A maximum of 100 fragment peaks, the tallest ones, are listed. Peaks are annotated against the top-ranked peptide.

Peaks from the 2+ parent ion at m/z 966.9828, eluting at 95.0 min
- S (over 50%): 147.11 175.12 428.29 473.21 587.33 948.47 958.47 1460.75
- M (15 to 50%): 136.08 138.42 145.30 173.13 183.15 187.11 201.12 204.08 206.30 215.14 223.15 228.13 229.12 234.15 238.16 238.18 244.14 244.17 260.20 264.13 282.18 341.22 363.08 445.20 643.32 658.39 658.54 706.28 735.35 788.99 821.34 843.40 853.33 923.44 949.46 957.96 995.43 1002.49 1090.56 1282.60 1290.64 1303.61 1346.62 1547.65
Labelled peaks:
175.12,y1
228.13,internal AGV
244.14,b2
473.21,b4
587.33,y5
643.32,b6
843.40,b8
957.96,precursor-H2O^2
958.47,precursor-NH3^2
1090.56,y10
1290.64,y12
1346.62,b13
1460.75,y14
Peptide: SRNDAVAEFAGVEGINQR
Assignment confidence: high
Runners-up: none close
PTMs: none
Calculated mass: 1931.9450 Da
Precursor mass error: +3.2 ppm
Protein match: Laminin-like protein lam-2 (lam-2, Q18823)
Protein positions: 1401-1418
Observed mass: 1931.951 Da

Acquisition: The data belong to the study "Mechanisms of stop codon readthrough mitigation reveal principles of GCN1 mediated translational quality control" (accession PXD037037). Organisms in this study: Caenorhabditis elegans and Homo sapiens. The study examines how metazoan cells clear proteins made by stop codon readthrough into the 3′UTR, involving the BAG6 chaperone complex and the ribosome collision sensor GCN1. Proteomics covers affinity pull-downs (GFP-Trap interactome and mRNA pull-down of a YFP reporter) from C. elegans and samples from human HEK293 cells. Peptides were generated by digestion with trypsin. Fragmentation by HCD; spectra measured on Q Exactive HF.